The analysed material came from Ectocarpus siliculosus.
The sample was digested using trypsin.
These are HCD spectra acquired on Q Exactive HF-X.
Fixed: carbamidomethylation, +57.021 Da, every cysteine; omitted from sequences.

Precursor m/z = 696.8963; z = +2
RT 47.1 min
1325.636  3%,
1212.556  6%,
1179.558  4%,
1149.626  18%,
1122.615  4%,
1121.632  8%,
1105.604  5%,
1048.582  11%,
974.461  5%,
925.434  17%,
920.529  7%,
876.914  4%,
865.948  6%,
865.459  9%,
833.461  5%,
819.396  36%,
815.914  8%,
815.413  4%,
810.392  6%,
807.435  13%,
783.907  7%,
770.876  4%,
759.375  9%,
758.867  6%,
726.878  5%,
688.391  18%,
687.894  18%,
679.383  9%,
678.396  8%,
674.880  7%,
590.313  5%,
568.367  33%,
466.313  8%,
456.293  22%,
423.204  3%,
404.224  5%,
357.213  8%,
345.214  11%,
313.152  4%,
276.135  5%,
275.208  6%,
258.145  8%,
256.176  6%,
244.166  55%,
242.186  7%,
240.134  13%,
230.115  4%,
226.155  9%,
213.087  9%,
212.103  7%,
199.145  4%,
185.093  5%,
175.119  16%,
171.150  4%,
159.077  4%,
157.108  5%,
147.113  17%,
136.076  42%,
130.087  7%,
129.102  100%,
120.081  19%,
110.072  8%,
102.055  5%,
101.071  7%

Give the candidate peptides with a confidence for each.
RVPLPDELQTPK
Posterior probability: 99%
Close rivals: none found

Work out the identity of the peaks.
m/z 129.102: y1-H2O
m/z 244.166: y2
m/z 688.391: precursor-H2O²⁺ isotope
m/z 687.894: precursor-H2O²⁺
m/z 1149.626: b10
m/z 147.113: y1
m/z 807.435: b7
m/z 345.214: y3
m/z 1048.582: b9
m/z 226.155: y2-H2O
m/z 466.313: b4
m/z 1121.632: a10
m/z 678.396: b6
m/z 101.071: Imm-Q
m/z 920.529: b8
m/z 130.087: y1-NH3
m/z 256.176: b2
m/z 102.055: Imm-E
m/z 404.224: b7²⁺

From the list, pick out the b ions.
b2, b4, b6, b7, b8, b9 and b10.

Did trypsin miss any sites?
1 missed, following R1.